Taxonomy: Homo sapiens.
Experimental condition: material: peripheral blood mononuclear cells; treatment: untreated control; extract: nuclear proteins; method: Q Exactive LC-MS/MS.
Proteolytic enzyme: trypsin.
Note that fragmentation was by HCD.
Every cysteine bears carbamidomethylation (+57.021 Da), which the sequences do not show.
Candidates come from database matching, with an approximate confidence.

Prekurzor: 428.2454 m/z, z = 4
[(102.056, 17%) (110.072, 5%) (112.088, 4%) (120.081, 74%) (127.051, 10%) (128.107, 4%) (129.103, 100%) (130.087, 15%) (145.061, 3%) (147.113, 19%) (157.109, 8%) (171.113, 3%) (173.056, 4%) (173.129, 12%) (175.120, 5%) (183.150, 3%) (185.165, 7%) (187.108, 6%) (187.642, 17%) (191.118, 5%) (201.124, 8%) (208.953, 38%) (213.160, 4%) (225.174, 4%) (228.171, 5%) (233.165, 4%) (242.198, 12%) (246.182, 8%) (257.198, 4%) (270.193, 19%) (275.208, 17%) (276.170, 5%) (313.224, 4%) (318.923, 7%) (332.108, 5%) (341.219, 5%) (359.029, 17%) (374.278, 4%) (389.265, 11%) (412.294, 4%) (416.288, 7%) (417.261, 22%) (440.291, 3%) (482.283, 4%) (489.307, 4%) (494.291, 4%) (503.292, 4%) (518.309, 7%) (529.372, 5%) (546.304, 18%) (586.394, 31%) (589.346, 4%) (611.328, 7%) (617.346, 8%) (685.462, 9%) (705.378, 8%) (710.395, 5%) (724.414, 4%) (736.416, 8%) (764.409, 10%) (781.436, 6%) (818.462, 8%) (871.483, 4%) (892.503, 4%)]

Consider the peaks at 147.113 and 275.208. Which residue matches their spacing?
The spacing comes out at 128.095. That corresponds to lysine (K), residue mass 128.095.

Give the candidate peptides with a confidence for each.
RIFEAFKLTDDVKK
Conf.: 99%

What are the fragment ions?
mz,ion
102.056,Imm-E
112.088,Imm-R-NH3
120.081,Imm-F
129.103,y1-H2O
130.087,y1-NH3
147.113,y1
187.642,y3²⁺
228.171,int. VK
242.198,a2
257.198,y2-H2O
270.193,b2
275.208,y2
276.170,int. FK
332.108,int. TDD
374.278,y3
389.265,a3
417.261,b3
489.307,y4
494.291,b8-H2O²⁺
518.309,a4
546.304,b4
589.346,a5
617.346,b5
705.378,y6
736.416,a6
764.409,b6
818.462,y7
892.503,b7